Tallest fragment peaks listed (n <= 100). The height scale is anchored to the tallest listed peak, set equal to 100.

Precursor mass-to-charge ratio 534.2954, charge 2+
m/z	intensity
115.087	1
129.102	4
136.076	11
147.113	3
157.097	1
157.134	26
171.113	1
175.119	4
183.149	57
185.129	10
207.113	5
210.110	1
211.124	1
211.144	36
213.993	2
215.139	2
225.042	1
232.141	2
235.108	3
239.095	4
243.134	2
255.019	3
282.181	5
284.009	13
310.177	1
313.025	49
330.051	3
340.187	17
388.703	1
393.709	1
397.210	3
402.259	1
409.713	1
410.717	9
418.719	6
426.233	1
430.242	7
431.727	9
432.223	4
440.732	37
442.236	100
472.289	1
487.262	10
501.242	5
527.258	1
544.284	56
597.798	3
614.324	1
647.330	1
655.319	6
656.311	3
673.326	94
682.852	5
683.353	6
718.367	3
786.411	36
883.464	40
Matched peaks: y1+ 175.119 | y2+ 232.141 | y4+ 430.242 | y5+ 487.262 | y6+ 544.284 | y7+ 673.326 | y8+ 786.411 | y8++ 393.709 | y9+ 883.464 | y9++ 442.236 | b2+ 185.129 | b3+ 282.181 | y6-NH3+ 527.258 | y7-H2O+ 655.319 | a2+ 157.134 | LP-CO internal 183.149 | LP internal 211.144 | LE-CO internal 215.139 | LE internal 243.134 | PLE internal 340.187 | PLEG internal 397.210
Top hit: ALPLEGGPTGR (high)
PTMs: none
Chemical formula: C46H78N14O15
Mass error: -0.8 ppm
Matched intensity: 72%
Protein match: Cortistatin (CORT, O00230)
Location: 20-30
Organism: Homo sapiens

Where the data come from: The sample is from Homo sapiens. Peptide fragmentation: HCD.